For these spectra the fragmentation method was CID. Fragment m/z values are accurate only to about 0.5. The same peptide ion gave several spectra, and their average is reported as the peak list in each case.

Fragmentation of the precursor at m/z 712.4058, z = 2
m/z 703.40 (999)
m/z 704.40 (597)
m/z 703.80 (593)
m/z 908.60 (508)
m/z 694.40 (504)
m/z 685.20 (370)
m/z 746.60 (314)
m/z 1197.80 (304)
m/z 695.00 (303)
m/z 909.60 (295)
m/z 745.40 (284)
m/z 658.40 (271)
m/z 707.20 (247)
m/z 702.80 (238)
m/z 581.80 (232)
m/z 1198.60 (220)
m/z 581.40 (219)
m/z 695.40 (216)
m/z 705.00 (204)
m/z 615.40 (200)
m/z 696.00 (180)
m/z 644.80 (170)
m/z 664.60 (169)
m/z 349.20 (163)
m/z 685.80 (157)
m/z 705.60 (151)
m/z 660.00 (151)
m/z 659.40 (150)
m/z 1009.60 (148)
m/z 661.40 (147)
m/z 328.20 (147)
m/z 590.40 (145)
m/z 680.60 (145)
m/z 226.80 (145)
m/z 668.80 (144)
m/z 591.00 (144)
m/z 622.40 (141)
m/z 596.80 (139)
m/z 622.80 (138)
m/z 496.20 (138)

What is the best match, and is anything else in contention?
LLTSTYSPVLTTK
Estimated confidence: 99%

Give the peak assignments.
mz,ion
328.20,b3
349.20,y3
590.40,y11-H2O^2
658.40,y6
659.40,y6+i
661.40,b6-H2O
703.40,precursor-H2O^2
745.40,y7
908.60,y8
909.60,y8+i
1009.60,y9
1197.80,y11

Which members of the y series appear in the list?
y3, y6, y7, y8, y9 and y11.